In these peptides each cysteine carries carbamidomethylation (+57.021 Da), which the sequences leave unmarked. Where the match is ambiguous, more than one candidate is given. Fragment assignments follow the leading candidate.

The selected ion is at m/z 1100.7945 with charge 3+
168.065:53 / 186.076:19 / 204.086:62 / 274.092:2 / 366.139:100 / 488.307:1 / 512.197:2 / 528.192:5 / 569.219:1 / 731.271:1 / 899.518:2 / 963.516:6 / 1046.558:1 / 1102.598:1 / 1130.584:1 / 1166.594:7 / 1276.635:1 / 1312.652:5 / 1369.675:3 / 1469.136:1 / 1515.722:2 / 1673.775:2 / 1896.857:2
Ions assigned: nothing assigned
Putative IDs: no reliable match

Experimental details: The digestion used trypsin. Note that fragmentation was by HCD.